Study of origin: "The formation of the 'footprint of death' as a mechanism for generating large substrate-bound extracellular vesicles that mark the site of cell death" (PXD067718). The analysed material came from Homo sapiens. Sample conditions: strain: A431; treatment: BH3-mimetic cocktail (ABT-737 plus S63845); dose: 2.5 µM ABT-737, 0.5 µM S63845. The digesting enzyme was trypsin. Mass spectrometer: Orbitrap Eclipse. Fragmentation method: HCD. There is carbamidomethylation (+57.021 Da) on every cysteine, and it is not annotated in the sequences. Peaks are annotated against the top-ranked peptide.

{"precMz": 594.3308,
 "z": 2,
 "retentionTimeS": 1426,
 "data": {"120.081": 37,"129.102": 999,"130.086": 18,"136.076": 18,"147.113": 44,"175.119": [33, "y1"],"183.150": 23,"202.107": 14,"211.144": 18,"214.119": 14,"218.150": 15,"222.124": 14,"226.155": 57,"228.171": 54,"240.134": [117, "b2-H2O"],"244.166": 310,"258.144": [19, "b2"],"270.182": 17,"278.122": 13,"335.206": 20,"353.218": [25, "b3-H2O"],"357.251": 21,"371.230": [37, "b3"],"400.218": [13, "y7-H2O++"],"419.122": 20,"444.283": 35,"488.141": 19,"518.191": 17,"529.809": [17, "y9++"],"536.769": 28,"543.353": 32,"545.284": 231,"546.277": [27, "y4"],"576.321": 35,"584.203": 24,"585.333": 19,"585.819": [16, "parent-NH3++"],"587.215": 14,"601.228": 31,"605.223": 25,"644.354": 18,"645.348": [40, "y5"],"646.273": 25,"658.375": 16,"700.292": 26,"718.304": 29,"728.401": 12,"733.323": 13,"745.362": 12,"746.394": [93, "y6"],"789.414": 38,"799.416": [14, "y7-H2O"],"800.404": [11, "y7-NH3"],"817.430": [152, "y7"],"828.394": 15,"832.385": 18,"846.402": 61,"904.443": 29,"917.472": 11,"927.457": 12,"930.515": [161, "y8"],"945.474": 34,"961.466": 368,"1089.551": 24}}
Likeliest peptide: EKLATVNWAR 0.99
Share of listed intensity explained: 21%
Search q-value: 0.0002
Protein match: Zinc finger protein-like 1 (ZFPL1, O95159)
Species: Homo sapiens
Neutral mass: 1186.647 Da
Order taken from the database: N7-A9
Further peaks fit a co-eluting peptide: VKGDMDVSLPK (2+), giving 147.113 y1; 228.171 b2; 244.166 y2; 357.251 y3; 444.283 y4; 543.353 y5; 658.375 y6; 789.414 y7; 832.385 b8; 904.443 y8; 945.474 b9; 961.466 y9